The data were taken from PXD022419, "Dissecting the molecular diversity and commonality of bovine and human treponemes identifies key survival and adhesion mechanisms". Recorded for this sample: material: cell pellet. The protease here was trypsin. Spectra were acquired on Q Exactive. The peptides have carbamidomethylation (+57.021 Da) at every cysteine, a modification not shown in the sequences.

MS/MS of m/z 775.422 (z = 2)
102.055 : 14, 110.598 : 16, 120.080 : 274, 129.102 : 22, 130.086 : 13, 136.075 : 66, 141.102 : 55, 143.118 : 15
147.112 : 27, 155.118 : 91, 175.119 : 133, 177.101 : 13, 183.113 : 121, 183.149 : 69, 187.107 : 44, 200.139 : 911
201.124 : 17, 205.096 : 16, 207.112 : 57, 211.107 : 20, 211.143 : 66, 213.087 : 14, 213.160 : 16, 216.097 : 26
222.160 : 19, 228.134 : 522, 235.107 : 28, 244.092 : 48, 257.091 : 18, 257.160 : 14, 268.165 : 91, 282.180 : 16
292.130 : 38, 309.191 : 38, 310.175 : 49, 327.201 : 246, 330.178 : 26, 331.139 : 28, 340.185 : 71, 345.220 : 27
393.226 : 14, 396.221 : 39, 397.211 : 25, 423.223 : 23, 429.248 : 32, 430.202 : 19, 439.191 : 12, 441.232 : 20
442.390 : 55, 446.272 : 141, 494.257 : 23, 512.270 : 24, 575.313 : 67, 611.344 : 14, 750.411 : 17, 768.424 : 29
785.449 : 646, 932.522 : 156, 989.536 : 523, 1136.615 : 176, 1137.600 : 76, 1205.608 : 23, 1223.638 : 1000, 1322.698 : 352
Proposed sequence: NLVSFGFPIETAVR (99%)
Modified residues: none
Monoisotopic mass: 1548.8300 Da
Explained intensity: 86%
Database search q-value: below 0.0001
What each peak is: 1223.638 [y11], 200.139 [a2], 785.449 [y7], 989.536 [y9], 228.134 [b2], 1322.698 [y12], 120.080 [F immonium], 327.201 [b3], 1136.615 [y10], 932.522 [y8], 446.272 [y4], 175.119 [y1], 340.185 [int PIE], 183.149 [int PI-CO], 575.313 [y5], 211.143 [int PI], 207.112 [int SF-CO], 310.175 [b3-NH3], 187.107 [int VS], 396.221 [b4-H2O], 309.191 [b3-H2O], 292.130 [int SFG], 429.248 [y4-NH3], 768.424 [y7-NH3], 235.107 [int SF], 345.220 [y3], 397.211 [b4-NH3], 512.270 [int PIETA], 1205.608 [b11], 211.107 [b2-NH3], 441.232 [int PIET], 205.096 [int FG], 213.160 [int LV], 393.226 [y7 2+], 257.160 [y2-NH3], 102.055 [E immonium], 177.101 [int FG-CO]